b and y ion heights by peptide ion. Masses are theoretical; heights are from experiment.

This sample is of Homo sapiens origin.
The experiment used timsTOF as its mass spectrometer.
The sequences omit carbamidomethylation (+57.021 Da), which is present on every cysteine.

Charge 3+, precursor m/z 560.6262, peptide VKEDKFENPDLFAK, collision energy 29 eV
218.150 30 y2
345.695 46 y6++
357.213 45 b3
365.218 37 y3
438.727 74 b7++
472.240 100 b4
478.302 34 y4
495.748 55 b8++
544.275 34 b9++
593.329 43 y5
601.788 53 b10++
604.819 82 y10++
658.330 56 b11++
662.333 51 y11++
690.382 22 y6
726.854 70 y12++
747.404 19 b6
790.901 34 y13++
804.425 56 y7
876.446 37 b7
933.468 16 y8
990.489 46 b8
1080.536 31 y9
1208.631 34 y10

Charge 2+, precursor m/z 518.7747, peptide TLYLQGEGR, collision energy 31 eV
215.139 15 b2
232.140 14 y2
361.183 15 y3
378.202 11 b3
418.204 27 y4
491.286 9 b4
546.263 31 y5
659.347 36 y6
676.366 61 b6
822.410 100 y7
935.495 11 y8

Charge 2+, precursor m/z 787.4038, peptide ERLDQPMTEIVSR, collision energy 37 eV
286.151 56 b2
361.219 69 y3
474.303 79 y4
514.262 60 b4
603.346 68 y5
642.321 64 b5
704.394 60 y6
932.487 100 y8
1060.546 57 y9
1312.657 88 b11

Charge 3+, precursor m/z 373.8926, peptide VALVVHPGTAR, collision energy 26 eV
251.143 24 y5++
284.197 30 b3
319.672 28 y6++
347.204 20 y3
369.206 18 y7++
404.225 8 y4
418.741 31 y8++
475.283 45 y9++
501.278 100 y5
510.801 51 y10++
638.337 32 y6
737.405 30 y7
836.474 25 y8
949.558 13 y9

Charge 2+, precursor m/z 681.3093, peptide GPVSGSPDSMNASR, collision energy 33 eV
254.150 60 b3
262.151 29 y2
333.188 70 y3
341.182 58 b4
398.203 40 b5
447.231 56 y4
485.235 31 b6
578.271 49 y5
582.288 35 b7
665.304 69 y6
697.315 34 b8
780.331 35 y7
877.383 55 y8
964.415 77 y9
1021.437 30 y10
1100.468 27 b12
1108.469 100 y11
1207.537 16 y12

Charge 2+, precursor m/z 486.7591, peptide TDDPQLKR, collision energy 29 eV
332.109 36 b3
416.298 54 y3
544.357 7 y4
641.409 100 y5
670.304 25 b6
756.436 26 y6
871.463 14 y7